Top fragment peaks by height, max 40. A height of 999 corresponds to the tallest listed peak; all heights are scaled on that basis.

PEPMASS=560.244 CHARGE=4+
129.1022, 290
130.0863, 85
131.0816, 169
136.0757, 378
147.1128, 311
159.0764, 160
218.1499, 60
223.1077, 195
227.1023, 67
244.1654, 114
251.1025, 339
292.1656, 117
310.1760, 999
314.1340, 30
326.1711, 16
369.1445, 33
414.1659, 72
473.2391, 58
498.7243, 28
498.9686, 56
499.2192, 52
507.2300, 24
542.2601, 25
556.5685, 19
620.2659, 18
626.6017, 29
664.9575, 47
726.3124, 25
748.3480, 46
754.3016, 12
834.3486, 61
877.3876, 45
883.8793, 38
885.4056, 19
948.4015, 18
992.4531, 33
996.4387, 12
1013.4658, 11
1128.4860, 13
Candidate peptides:
#1 SASPEVSEGHEN(deam)QHGQESEAK	0.95
Mods: deamidation on N12
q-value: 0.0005
Protein: Ribonuclease H1 (RNASEH1, O60930)
Protein's organism: Homo sapiens
Neutral mass: 2236.947 Da
Residues whose order the peaks leave open: S1-A2, S7-E8, G9-E11, G15-E19
Fragment matches: y1-H2O 129.1022, y1-NH3 130.0863, a2 131.0816, y1 147.1128, b2 159.0764, y2 218.1499, internal SPE 314.1340, internal PEV 326.1711, y9-NH3++ 498.7243, y18++++ 498.9686, y18++++ iso1 499.2192, y15+++ 556.5685, y11-H2O++ 620.2659, y18+++ 664.9575, y13++ 726.3124, y7 748.3480, y15++ 834.3486, y16++ 883.8793, y8 885.4056, y17++ 948.4015, y9-NH3 996.4387, y9 1013.4658, y10 1128.4860

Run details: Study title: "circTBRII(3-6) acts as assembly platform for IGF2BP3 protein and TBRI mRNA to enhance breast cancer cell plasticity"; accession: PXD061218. Source species: Homo sapiens. Digestion of the proteins employed trypsin. The fragmentation method was HCD, and the measurements were made on Orbitrap Exploris 480.